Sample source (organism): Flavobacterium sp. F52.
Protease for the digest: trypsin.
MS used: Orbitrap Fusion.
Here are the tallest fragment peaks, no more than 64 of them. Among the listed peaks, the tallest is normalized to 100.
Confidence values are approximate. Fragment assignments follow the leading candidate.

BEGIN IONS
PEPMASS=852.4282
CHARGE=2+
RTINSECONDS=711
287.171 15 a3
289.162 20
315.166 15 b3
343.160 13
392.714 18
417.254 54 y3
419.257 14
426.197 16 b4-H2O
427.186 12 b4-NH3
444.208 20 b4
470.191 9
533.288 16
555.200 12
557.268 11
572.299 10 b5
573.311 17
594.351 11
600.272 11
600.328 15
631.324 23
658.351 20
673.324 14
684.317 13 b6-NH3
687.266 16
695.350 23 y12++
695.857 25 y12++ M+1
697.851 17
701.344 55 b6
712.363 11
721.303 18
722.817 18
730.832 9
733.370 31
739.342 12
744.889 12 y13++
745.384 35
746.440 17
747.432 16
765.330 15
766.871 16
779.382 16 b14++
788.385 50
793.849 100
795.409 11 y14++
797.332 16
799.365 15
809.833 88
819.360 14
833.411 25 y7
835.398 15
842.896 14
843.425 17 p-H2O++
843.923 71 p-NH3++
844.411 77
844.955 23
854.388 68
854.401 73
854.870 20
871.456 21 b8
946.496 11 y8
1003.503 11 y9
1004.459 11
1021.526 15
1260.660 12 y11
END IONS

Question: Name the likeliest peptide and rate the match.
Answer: NTVEKEGLTAEDNRK, probability 0.99

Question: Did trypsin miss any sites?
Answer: Cleavage did not occur after K5 and R14; the total is 2.